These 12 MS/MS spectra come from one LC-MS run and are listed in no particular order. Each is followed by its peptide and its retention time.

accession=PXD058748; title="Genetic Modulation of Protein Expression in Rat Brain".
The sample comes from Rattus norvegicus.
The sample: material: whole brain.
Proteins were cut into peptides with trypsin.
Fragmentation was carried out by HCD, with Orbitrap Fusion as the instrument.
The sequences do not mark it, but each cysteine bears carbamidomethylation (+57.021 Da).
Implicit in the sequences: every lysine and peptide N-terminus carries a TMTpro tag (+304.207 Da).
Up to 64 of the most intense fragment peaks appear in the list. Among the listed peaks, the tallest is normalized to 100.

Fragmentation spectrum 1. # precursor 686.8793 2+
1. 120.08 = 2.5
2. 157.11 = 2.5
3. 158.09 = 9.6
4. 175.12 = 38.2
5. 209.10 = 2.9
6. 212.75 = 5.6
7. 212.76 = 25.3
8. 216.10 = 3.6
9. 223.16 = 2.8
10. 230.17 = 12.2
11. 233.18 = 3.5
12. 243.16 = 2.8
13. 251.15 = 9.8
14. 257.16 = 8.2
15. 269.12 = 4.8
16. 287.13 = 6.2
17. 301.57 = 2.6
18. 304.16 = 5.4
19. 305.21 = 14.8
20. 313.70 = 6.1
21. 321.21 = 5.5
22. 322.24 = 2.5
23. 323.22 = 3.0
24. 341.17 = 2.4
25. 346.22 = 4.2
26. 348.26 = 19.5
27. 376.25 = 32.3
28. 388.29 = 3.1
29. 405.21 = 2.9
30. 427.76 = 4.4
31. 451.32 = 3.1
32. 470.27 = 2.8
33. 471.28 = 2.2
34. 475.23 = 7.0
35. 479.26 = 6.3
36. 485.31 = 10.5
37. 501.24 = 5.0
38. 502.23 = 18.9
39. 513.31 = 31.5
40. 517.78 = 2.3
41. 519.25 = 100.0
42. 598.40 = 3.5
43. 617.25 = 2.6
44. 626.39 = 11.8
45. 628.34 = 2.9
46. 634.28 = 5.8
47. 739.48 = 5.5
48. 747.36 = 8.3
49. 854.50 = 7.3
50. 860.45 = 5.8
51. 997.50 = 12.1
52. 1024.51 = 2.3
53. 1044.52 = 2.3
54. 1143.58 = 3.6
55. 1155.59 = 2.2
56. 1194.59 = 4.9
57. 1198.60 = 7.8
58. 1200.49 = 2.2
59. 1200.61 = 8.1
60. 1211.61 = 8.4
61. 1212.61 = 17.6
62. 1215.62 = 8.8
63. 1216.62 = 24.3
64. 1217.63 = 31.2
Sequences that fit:
- AHLLDNTER: 99%
Assigned peaks:
* 519.25 = y4
* 175.12 = y1
* 376.25 = b1
* 513.31 = b2
* 348.26 = a1
* 502.23 = y4-NH3
* 305.21 = intact tag
* 997.50 = y8
* 626.39 = b3
* 485.31 = a2
* 251.15 = internal-HL
* 158.09 = y1-NH3
* 747.36 = y6
* 854.50 = b5
* 479.26 = internal-HLLD
* 287.13 = y2-NH3
* 634.28 = y5
* 860.45 = y7
* 739.48 = b4
* 304.16 = y2
* 501.24 = y4-H2O
* 427.76 = b5++
* 216.10 = internal-NT
* 598.40 = a3
* 405.21 = y3
* 223.16 = internal-HL-CO
* 617.25 = y5-NH3
* 157.11 = y1-H2O
Retention time: 16.0 min

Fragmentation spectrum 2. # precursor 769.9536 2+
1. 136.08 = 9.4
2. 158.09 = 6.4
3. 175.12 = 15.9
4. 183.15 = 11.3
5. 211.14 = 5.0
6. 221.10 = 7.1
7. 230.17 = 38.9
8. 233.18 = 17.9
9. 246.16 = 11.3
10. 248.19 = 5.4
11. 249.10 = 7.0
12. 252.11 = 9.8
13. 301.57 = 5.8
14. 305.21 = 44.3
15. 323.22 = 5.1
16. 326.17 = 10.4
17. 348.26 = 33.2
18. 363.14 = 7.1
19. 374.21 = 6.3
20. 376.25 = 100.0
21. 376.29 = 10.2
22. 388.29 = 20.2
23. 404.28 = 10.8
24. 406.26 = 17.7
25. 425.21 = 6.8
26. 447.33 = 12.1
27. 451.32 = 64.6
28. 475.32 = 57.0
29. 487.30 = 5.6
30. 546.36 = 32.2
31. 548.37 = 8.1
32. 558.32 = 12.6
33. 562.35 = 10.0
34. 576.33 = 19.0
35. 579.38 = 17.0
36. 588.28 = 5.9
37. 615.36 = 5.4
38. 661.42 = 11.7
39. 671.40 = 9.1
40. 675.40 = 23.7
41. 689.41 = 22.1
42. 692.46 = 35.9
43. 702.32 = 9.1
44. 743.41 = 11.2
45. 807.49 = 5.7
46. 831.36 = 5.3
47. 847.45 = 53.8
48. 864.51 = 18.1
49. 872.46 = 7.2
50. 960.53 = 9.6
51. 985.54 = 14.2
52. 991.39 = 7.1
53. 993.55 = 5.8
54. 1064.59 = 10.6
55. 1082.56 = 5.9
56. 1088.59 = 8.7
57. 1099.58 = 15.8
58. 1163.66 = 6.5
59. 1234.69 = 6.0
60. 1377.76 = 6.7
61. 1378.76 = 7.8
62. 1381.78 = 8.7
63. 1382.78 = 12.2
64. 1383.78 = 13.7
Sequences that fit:
- AVAEGDLQK: 99%
Assigned peaks:
* 376.25 = b1
* 451.32 = y1
* 475.32 = b2
* 847.45 = b6
* 305.21 = intact tag
* 692.46 = y3
* 348.26 = a1
* 546.36 = b3
* 675.40 = b4
* 864.51 = y5
* 579.38 = y2
* 447.33 = a2
* 1064.59 = y7
* 562.35 = y2-NH3
* 960.53 = b7
* 1088.59 = b8
* 1163.66 = y8
* 993.55 = y6
* 807.49 = y4
Retention time: 32.6 min

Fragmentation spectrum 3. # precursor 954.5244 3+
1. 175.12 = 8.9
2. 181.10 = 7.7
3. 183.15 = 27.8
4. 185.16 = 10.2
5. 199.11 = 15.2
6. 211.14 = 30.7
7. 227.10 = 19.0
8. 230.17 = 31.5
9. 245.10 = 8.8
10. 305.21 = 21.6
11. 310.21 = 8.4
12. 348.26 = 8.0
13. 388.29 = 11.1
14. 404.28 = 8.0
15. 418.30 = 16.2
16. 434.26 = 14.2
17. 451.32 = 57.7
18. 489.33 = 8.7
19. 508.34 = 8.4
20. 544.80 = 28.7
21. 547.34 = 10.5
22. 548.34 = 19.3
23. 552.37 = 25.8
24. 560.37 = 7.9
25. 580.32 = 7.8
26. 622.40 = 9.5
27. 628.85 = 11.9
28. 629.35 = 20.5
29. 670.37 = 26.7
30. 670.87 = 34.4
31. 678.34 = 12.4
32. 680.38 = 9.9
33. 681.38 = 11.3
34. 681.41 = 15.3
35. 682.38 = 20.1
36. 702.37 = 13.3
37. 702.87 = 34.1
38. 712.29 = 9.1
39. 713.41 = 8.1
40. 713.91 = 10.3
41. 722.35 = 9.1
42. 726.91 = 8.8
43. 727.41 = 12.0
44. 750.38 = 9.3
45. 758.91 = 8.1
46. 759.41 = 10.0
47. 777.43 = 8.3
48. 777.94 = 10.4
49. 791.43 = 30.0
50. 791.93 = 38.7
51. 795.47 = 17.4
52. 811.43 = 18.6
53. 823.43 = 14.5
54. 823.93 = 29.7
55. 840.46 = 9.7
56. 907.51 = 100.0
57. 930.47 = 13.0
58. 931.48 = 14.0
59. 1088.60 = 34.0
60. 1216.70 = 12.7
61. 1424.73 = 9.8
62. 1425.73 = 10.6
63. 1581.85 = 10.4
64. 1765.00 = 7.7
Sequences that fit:
- LAARQEDAPM(ox)IEPLVPEETK: 99%
Assigned peaks:
* 907.51 = y5
* 451.32 = y1
* 1088.60 = b7
* 544.80 = b7++
* 552.37 = y2
* 305.21 = intact tag
* 418.30 = b1
* 681.41 = y3
* 823.43 = b12++
* 702.37 = b10++
* 1216.70 = y8
* 628.85 = b9++
* 1581.85 = b12-CH4SO
* 759.41 = b11++ M+1
* 489.33 = b2
* 310.21 = internal-PLV
* 758.91 = b11++
* 560.37 = b3
* 580.32 = b8++
Retention time: 57.4 min

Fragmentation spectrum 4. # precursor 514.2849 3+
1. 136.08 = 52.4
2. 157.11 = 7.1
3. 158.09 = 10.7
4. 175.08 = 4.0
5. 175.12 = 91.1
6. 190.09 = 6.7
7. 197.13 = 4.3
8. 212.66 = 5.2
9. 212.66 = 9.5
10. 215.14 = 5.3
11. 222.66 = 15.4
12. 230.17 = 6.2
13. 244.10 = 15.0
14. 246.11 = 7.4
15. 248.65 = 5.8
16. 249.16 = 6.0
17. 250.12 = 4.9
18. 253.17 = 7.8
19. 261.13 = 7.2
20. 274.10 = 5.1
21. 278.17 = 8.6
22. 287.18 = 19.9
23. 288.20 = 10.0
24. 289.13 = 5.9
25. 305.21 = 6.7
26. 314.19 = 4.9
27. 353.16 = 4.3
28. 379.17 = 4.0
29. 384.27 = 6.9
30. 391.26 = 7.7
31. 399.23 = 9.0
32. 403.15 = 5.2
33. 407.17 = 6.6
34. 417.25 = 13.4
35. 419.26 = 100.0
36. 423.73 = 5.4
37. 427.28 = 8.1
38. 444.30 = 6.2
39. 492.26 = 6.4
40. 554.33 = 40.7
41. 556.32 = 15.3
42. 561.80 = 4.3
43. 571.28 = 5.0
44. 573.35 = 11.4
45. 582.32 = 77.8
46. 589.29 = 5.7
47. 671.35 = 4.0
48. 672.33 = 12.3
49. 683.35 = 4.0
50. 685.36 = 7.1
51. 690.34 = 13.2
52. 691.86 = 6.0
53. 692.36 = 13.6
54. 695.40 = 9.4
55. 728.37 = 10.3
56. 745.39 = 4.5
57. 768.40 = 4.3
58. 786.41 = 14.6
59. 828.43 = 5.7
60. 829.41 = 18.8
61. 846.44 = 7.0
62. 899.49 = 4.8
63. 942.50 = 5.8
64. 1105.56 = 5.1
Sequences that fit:
- NYITGDELRR: 99%
Assigned peaks:
* 419.26 = b1
* 175.12 = y1
* 582.32 = b2
* 136.08 = immonium Y
* 554.33 = a2
* 287.18 = y4++
* 829.41 = y7-NH3
* 222.66 = y3++
* 556.32 = y4-NH3
* 573.35 = y4
* 158.09 = y1-NH3
* 728.37 = y6-NH3
* 695.40 = b3
* 399.23 = internal-ELR
* 278.17 = y4-H2O++
* 427.28 = y3-NH3
* 391.26 = a1
* 157.11 = y1-H2O
* 846.44 = y7
* 305.21 = intact tag
* 444.30 = y3
* 942.50 = y8-NH3
* 828.43 = y7-H2O
* 423.73 = y7++
* 215.14 = internal-IT
* 403.15 = internal-TGDE
* 274.10 = internal-TGD
* 1105.56 = y9-NH3
* 314.19 = y2-NH3
* 745.39 = y6
* 197.13 = internal-IT-H2O
* 561.80 = y9++
* 671.35 = y5-NH3
Retention time: 25.2 min

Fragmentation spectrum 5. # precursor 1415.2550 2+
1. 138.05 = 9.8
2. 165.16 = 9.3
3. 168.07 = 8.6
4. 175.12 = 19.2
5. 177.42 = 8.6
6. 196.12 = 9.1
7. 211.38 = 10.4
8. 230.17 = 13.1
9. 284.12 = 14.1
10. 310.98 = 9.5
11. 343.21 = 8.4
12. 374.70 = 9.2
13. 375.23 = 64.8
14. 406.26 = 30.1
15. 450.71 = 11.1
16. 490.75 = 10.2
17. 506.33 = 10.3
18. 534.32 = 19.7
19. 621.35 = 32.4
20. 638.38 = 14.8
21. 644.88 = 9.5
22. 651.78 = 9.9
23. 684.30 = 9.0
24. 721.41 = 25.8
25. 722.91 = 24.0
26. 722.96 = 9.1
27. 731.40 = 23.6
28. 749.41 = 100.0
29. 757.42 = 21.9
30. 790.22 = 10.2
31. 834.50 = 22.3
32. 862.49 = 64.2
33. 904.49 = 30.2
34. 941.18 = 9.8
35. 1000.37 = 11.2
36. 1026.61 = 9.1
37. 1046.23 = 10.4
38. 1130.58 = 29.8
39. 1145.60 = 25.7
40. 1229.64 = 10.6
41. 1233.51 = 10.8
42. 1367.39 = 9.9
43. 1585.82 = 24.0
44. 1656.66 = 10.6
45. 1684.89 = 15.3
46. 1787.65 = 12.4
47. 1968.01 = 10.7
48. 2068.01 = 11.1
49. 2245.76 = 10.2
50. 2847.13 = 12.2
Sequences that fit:
- TQSQLPADVPGTTVPEFPVADSLR: 99%
Assigned peaks:
* 749.41 = b4
* 375.23 = y3
* 862.49 = b5
* 621.35 = b3
* 904.49 = y8
* 406.26 = b1
* 1130.58 = y10
* 721.41 = a4
* 1145.60 = b8
* 1585.82 = y15
* 731.40 = b4-H2O
* 834.50 = a5
* 757.42 = y7
* 534.32 = b2
* 175.12 = y1
* 1684.89 = y16
* 284.12 = internal-PAD
* 1968.01 = y19
* 1229.64 = y11
* 506.33 = a2
Retention time: 78.6 min

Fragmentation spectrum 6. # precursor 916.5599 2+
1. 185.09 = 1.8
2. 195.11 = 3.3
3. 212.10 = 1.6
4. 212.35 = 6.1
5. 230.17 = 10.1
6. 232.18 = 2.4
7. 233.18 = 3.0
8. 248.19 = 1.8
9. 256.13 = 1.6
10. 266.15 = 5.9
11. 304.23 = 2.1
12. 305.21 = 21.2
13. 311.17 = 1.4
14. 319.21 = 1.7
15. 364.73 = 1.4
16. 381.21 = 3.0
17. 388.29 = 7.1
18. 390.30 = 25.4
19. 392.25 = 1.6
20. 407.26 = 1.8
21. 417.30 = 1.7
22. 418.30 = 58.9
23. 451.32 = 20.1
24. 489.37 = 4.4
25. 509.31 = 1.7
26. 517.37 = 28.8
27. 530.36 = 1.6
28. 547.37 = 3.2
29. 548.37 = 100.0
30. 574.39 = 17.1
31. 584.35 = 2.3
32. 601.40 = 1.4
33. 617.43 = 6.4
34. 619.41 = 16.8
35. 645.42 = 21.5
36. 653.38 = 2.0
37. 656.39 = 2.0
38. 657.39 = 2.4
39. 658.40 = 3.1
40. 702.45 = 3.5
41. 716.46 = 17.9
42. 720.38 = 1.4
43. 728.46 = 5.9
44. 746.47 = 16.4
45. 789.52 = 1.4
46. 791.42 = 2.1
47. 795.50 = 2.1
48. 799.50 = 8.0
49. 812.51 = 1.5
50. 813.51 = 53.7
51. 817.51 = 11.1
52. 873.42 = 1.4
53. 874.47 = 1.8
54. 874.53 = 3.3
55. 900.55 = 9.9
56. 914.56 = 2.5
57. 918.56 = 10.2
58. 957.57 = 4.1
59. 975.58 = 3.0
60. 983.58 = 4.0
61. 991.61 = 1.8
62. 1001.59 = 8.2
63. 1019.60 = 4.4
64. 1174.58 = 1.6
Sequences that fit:
- LVGATATTPPAPK: 99%
Assigned peaks:
* 548.37 = y2
* 418.30 = b1
* 813.51 = y5
* 517.37 = b2
* 390.30 = a1
* 645.42 = b4
* 305.21 = intact tag
* 451.32 = y1
* 716.46 = y4
* 574.39 = b3
* 619.41 = y3
* 746.47 = b5
* 817.51 = b6
* 918.56 = b7
* 900.55 = b7-H2O
* 1001.59 = b8-H2O
* 799.50 = b6-H2O
* 617.43 = a4
* 266.15 = internal-PPA
* 728.46 = b5-H2O
* 1019.60 = b8
* 489.37 = a2
* 195.11 = internal-PP
* 914.56 = y6
* 991.61 = a8
* 530.36 = y2-H2O
* 601.40 = y3-H2O
* 789.52 = a6
Retention time: 46.8 min

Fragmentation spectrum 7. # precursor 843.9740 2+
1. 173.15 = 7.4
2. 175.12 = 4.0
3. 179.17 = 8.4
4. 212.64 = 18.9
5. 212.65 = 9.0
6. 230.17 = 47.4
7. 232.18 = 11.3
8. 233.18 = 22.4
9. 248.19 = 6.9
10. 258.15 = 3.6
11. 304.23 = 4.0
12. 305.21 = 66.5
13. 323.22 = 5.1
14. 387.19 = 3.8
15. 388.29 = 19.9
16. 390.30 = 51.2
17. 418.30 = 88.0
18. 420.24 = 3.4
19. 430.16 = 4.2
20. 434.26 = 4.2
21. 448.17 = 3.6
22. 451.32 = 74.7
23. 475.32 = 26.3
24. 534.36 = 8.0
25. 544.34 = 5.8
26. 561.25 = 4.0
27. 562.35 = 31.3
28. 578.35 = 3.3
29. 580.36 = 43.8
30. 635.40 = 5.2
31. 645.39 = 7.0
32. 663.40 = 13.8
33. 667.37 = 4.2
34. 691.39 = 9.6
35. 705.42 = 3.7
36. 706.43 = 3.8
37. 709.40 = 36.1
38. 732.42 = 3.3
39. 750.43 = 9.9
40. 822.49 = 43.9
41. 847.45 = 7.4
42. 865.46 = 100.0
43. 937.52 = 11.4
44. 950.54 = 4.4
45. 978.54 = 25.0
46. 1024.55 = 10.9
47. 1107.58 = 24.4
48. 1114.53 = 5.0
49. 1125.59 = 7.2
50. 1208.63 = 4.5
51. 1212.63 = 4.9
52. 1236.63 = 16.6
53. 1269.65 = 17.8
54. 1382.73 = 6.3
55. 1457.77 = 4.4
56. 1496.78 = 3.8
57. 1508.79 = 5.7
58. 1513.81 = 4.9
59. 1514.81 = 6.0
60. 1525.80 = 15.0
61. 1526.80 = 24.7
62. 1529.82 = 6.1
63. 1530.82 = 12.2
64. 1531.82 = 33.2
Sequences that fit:
- LGSTSDIEEK: 99%
Assigned peaks:
* 865.46 = b6
* 418.30 = b1
* 451.32 = y1
* 305.21 = intact tag
* 390.30 = a1
* 822.49 = y4
* 580.36 = y2
* 709.40 = y3
* 562.35 = b3
* 475.32 = b2
* 978.54 = b7
* 1107.58 = b8
* 1269.65 = y9
* 1236.63 = b9
* 663.40 = b4
* 937.52 = y5
* 1024.55 = y6
* 750.43 = b5
* 691.39 = y3-H2O
* 534.36 = a3
* 847.45 = b6-H2O
* 1125.59 = y7
* 645.39 = b4-H2O
* 544.34 = b3-H2O
* 635.40 = a4
* 1212.63 = y8
* 1208.63 = a9
* 950.54 = a7
* 732.42 = b5-H2O
Retention time: 38.8 min

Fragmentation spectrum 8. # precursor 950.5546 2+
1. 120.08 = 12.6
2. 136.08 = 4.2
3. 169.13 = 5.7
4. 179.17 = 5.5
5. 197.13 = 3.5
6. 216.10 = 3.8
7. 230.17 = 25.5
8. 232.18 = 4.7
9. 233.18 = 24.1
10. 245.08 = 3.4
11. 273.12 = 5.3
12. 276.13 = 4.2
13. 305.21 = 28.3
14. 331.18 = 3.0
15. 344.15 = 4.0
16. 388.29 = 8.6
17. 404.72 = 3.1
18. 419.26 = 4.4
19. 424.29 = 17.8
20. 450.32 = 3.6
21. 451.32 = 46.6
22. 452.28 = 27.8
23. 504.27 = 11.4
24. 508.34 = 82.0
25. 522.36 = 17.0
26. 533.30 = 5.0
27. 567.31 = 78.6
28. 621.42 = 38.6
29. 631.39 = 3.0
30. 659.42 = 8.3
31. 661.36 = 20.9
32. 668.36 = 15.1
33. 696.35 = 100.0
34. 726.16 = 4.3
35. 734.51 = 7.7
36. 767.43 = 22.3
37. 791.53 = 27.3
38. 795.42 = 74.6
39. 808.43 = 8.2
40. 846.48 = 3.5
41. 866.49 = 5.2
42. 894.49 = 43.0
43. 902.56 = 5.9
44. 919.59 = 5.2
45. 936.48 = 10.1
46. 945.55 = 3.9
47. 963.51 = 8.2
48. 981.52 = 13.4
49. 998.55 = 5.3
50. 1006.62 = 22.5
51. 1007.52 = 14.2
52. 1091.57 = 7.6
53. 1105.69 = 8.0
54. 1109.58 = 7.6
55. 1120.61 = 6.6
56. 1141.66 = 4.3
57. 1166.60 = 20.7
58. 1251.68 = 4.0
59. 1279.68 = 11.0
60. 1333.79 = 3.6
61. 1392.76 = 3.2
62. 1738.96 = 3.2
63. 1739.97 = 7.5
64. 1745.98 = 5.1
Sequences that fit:
- FDEVVSQGLLGK: 99%
Assigned peaks:
* 696.35 = b3
* 508.34 = y2
* 567.31 = b2
* 795.42 = b4
* 451.32 = y1
* 894.49 = b5
* 621.42 = y3
* 305.21 = intact tag
* 452.28 = b1
* 791.53 = y5
* 1006.62 = y7
* 767.43 = a4
* 1166.60 = b8
* 424.29 = a1
* 668.36 = a3
* 981.52 = b6
* 120.08 = immonium F
* 1279.68 = b9
* 963.51 = b6-H2O
* 1105.69 = y8
* 734.51 = y4
* 1109.58 = b7
* 1091.57 = b7-H2O
* 902.56 = y6-NH3
* 273.12 = internal-SQG
* 919.59 = y6
* 866.49 = a5
* 1251.68 = a9
* 344.15 = internal-DEV
* 216.10 = internal-SQ
* 1333.79 = y10
* 245.08 = internal-DE
* 1392.76 = b10
Retention time: 78.1 min

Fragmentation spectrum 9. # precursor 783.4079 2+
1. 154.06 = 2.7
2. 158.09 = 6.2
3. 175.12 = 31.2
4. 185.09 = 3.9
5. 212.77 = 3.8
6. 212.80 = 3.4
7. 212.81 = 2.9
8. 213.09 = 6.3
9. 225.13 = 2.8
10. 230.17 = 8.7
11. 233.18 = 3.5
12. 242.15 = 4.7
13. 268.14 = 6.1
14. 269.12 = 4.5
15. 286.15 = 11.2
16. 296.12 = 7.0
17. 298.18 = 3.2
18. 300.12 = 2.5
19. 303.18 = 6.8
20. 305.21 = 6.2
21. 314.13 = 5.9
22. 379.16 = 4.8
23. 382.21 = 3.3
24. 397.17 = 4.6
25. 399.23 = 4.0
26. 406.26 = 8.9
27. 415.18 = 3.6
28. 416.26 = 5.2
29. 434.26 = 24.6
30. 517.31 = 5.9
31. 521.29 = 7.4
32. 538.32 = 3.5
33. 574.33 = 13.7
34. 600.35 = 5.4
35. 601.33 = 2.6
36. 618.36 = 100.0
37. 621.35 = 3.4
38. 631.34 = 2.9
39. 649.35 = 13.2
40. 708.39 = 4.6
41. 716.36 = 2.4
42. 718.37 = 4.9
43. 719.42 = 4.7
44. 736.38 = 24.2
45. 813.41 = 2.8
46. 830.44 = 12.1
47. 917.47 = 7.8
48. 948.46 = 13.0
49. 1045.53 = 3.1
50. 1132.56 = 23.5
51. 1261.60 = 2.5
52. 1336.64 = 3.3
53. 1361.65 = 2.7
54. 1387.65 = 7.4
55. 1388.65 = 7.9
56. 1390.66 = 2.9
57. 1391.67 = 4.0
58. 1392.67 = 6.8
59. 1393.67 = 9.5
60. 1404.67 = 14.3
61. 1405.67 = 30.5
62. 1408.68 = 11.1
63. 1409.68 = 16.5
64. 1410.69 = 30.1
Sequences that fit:
- ESQSPDTTIQR: 99%
Assigned peaks:
* 618.36 = y5
* 175.12 = y1
* 434.26 = b1
* 736.38 = b4
* 1132.56 = y10
* 649.35 = b3
* 948.46 = b6
* 830.44 = y7
* 286.15 = y2-NH3
* 406.26 = a1
* 917.47 = y8
* 521.29 = b2
* 296.12 = internal-PDT-H2O
* 303.18 = y2
* 213.09 = internal-PD
* 158.09 = y1-NH3
* 305.21 = intact tag
* 517.31 = y4
* 314.13 = internal-PDT
* 600.35 = y5-H2O
* 416.26 = y3
* 718.37 = b4-H2O
* 242.15 = internal-IQ
* 708.39 = a4
* 399.23 = y3-NH3
* 185.09 = internal-SP
* 415.18 = internal-PDTT
* 621.35 = a3
* 1045.53 = y9
* 631.34 = b3-H2O
* 813.41 = y7-NH3
* 601.33 = y5-NH3
* 300.12 = internal-SPD
* 716.36 = y6-NH3
Retention time: 11.6 min

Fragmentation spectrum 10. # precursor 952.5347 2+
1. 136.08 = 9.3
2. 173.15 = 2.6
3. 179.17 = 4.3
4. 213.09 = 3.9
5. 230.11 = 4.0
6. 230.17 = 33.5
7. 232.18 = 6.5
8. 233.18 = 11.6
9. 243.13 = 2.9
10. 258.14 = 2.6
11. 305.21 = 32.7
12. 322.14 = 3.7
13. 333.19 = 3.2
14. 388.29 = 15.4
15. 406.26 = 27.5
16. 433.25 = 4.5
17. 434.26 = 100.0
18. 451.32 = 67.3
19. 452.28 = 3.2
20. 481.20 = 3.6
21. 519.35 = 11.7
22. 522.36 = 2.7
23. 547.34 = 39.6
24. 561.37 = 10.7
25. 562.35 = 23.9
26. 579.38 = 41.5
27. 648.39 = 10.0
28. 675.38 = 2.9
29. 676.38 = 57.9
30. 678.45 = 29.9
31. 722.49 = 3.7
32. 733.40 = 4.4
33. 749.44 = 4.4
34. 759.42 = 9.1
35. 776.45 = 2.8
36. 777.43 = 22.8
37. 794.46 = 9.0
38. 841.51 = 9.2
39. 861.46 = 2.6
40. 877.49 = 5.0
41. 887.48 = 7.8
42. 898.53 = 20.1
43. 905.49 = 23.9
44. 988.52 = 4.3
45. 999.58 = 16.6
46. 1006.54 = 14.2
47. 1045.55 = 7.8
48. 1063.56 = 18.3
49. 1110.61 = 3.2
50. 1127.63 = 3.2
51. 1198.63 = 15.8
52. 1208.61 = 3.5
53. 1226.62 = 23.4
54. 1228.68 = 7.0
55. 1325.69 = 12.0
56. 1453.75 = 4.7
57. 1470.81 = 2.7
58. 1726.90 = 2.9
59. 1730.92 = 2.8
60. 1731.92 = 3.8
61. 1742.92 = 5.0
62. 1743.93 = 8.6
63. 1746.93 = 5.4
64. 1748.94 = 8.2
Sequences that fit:
- ELETQTGYVQK: 99%
Assigned peaks:
* 434.26 = b1
* 451.32 = y1
* 676.38 = b3
* 579.38 = y2
* 547.34 = b2
* 305.21 = intact tag
* 678.45 = y3
* 406.26 = a1
* 905.49 = b5
* 562.35 = y2-NH3
* 1226.62 = b8
* 777.43 = b4
* 898.53 = y5
* 1063.56 = b7
* 999.58 = y6
* 1198.63 = a8
* 1006.54 = b6
* 1325.69 = b9
* 519.35 = a2
* 561.37 = y2-H2O
* 648.39 = a3
* 136.08 = immonium Y
* 841.51 = y4
* 759.42 = b4-H2O
* 1045.55 = b7-H2O
* 887.48 = b5-H2O
* 1228.68 = y8
* 877.49 = a5
* 1453.75 = b10
* 749.44 = a4
* 988.52 = b6-H2O
* 230.11 = internal-TQ
* 322.14 = internal-TGY
* 1208.61 = b8-H2O
* 1127.63 = y7
* 1110.61 = y7-NH3
* 243.13 = internal-LE
* 1470.81 = y10
Retention time: 38.3 min

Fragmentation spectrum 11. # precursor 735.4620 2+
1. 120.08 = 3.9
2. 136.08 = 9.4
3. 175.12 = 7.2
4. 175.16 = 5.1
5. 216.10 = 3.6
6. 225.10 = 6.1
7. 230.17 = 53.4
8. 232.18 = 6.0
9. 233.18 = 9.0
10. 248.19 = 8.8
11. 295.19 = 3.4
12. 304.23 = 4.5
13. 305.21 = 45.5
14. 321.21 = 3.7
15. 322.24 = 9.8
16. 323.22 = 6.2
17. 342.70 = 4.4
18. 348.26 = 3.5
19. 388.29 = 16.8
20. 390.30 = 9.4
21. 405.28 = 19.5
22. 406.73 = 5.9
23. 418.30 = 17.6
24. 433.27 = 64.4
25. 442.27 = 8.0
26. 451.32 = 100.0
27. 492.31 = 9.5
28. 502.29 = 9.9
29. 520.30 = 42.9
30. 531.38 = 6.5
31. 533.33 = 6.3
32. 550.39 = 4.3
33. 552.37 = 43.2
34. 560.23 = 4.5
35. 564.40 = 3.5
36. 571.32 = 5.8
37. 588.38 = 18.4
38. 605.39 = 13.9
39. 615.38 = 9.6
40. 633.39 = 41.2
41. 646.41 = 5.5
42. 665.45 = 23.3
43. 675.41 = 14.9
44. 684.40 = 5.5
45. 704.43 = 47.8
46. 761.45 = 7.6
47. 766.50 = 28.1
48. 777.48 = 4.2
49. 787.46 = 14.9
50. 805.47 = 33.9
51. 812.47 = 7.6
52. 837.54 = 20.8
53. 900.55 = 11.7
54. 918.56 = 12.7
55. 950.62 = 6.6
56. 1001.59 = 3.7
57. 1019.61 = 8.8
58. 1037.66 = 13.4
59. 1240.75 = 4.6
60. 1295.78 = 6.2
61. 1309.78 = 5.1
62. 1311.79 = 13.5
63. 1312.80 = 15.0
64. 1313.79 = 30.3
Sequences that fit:
- QSLATLTK: 99%
Assigned peaks:
* 451.32 = y1
* 433.27 = b1
* 704.43 = b4
* 305.21 = intact tag
* 552.37 = y2
* 520.30 = b2
* 633.39 = b3
* 805.47 = b5
* 766.50 = y4
* 665.45 = y3
* 837.54 = y5
* 405.28 = a1
* 787.46 = b5-H2O
* 605.39 = a3
* 1037.66 = y7
* 918.56 = b6
* 900.55 = b6-H2O
* 502.29 = b2-H2O
* 615.38 = b3-H2O
* 492.31 = a2
* 1019.61 = b7
* 950.62 = y6
* 777.48 = a5
* 1001.59 = b7-H2O
Retention time: 43.5 min

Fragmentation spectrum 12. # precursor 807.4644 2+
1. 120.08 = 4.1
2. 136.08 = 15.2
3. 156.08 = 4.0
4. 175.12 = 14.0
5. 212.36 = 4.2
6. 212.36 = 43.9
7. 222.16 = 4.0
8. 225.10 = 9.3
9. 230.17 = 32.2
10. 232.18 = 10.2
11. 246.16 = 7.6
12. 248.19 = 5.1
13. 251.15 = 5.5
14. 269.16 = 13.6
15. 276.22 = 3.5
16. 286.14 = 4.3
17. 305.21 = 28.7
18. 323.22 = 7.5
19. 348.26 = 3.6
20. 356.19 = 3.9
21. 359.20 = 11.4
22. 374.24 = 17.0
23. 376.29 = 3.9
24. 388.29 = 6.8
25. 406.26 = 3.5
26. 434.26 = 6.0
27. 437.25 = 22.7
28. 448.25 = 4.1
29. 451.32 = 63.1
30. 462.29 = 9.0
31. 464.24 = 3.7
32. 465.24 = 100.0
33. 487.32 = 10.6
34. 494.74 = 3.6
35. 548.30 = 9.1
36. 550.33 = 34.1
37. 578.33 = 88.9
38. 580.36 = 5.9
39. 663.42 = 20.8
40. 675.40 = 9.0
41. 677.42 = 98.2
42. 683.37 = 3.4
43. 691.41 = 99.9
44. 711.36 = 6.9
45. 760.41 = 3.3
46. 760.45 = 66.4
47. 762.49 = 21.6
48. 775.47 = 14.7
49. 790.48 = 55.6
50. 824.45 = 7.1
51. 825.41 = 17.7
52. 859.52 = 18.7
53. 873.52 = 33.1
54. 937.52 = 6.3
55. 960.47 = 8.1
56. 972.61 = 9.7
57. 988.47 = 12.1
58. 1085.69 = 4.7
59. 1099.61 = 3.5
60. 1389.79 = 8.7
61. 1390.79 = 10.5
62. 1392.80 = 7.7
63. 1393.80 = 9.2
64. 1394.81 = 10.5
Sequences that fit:
- CIIVM(ox)PEK: 99%
Assigned peaks:
* 465.24 = b1
* 691.41 = b3
* 677.42 = y3
* 578.33 = b2
* 760.45 = y4-CH4SO
* 451.32 = y1
* 790.48 = b4
* 550.33 = a2
* 873.52 = b5-CH4SO
* 305.21 = intact tag
* 437.25 = a1
* 762.49 = a4
* 663.42 = a3
* 859.52 = y5-CH4SO
* 775.47 = prec-CH4SO++
* 972.61 = y6-CH4SO
* 824.45 = y4
* 937.52 = b5
* 580.36 = y2
* 1085.69 = y7-CH4SO
* 1099.61 = b7-CH4SO
Retention time: 46.4 min